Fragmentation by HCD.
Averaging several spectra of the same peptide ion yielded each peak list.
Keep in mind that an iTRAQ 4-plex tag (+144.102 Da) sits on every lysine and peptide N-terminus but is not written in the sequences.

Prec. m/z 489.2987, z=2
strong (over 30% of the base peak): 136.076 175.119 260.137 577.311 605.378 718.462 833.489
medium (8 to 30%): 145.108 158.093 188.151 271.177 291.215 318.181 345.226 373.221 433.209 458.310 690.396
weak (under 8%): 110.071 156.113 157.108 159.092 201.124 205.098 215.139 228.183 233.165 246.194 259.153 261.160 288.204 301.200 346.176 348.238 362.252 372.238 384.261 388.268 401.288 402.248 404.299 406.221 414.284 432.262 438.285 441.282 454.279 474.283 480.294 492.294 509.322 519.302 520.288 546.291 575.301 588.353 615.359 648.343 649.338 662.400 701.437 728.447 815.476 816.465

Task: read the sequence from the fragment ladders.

With a charge of 2+, the precursor at m/z 489.2987 amounts to 976.583 Da as a neutral molecule.

The y ions, taken from the C-terminus, build up from water plus a proton (19.018):
y1 175.119: +156.101 = R
y2 288.204: +113.085 = L/I
y3 401.288: +113.084 = L/I
y4 458.310: +57.022 = G
y5 605.378: +147.068 = F
y6 718.462: +113.084 = L/I
Between the last y ion and the whole peptide (MH+): 259.13 = D with the terminal +144.10

From the N-terminus, the b series, with one proton (1.007) as its origin:
b1 260.137: +259.130 = D with the terminal +144.10
b2 373.221: +113.084 = L/I
b3 520.288: +147.067 = F
b4 577.311: +57.023 = G
b5 690.396: +113.085 = L/I
Interval from the last b ion to the full peptide (MH+ less H2O): 269.18 = a gap that could be L/I + R

The match is DIFGIIR (calculated mass 976.583 Da). Caveat: nothing in these steps tells L from I.

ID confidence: 99%
Peak annotations: intact tag at 145.108 | y1-H2O+ at 157.108 | y1-NH3+ at 158.093 | y1+ at 175.119 | int FG at 205.098 | int IF-CO at 233.165 | b1+ at 260.137 | int IF at 261.160 | y2-NH3+ at 271.177 | y2+ at 288.204 | int IFG at 318.181 | a2+ at 345.226 | b2+ at 373.221 | y3-NH3+ at 384.261 | y3+ at 401.288 | y4-NH3+ at 441.282 | y4+ at 458.310 | p-H2O++ at 480.294 | a3+ at 492.294 | b3+ at 520.288 | b4+ at 577.311 | y5-NH3+ at 588.353 | y5+ at 605.378 | a5+ at 662.400 | b5+ at 690.396 | y6-NH3+ at 701.437 | y6+ at 718.462